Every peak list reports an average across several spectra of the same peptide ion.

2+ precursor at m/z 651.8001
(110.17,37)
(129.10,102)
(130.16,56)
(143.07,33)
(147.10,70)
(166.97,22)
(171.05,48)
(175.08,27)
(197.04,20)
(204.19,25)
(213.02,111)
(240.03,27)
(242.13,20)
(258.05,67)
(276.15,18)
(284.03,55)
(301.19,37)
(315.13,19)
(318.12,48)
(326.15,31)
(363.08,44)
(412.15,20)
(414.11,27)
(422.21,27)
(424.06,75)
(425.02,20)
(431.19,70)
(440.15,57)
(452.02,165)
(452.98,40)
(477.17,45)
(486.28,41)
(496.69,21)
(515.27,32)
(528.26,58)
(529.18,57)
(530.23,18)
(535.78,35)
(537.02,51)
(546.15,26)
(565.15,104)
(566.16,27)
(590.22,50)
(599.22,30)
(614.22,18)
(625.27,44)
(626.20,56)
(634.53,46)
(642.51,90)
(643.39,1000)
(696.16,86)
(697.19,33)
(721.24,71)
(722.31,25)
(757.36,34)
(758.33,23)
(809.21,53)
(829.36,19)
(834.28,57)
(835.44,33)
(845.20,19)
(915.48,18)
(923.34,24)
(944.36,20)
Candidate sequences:
- C[Carbamidomethyl]NGHLMLNSEK (confidence 99%)
Share of listed intensity explained: 31% | Backbone bonds with an ion: 7 of 10 | Residues whose order the peaks leave open: C1-H4
Fragment annotation:
(110.17,37) = immonium H
(129.10,102) = y1-H2O
(130.16,56) = ?
(143.07,33) = ?
(147.10,70) = y1
(166.97,22) = ?
(171.05,48) = ?
(175.08,27) = ?
(197.04,20) = ?
(204.19,25) = ?
(213.02,111) = ?
(240.03,27) = ?
(242.13,20) = ?
(258.05,67) = ?
(276.15,18) = y2
(284.03,55) = ?
(301.19,37) = ?
(315.13,19) = ?
(318.12,48) = ?
(326.15,31) = ?
(363.08,44) = y3
(412.15,20) = ?
(414.11,27) = ?
(422.21,27) = ?
(424.06,75) = ?
(425.02,20) = ?
(431.19,70) = ?
(440.15,57) = ?
(452.02,165) = b4-NH3
(452.98,40) = b4-NH3 M+1
(477.17,45) = y4
(486.28,41) = ?
(496.69,21) = ?
(515.27,32) = ?
(528.26,58) = ?
(529.18,57) = ?
(530.23,18) = ?
(535.78,35) = ?
(537.02,51) = ?
(546.15,26) = ?
(565.15,104) = b5-NH3
(566.16,27) = b5-NH3 M+1
(590.22,50) = y5
(599.22,30) = ?
(614.22,18) = ?
(625.27,44) = ?
(626.20,56) = ?
(634.53,46) = ?
(642.51,90) = prec-H2O++
(643.39,1000) = ?
(696.16,86) = b6-NH3
(697.19,33) = b6-NH3 M+1
(721.24,71) = y6
(722.31,25) = y6 M+1
(757.36,34) = ?
(758.33,23) = ?
(809.21,53) = b7-NH3
(829.36,19) = ?
(834.28,57) = y7
(835.44,33) = y7 M+1
(845.20,19) = ?
(915.48,18) = ?
(923.34,24) = b8-NH3
(944.36,20) = ?

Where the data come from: Source organism: Zea mays. Fragmentation used: HCD. Fragment masses are of low resolution, good to about 0.5 m/z.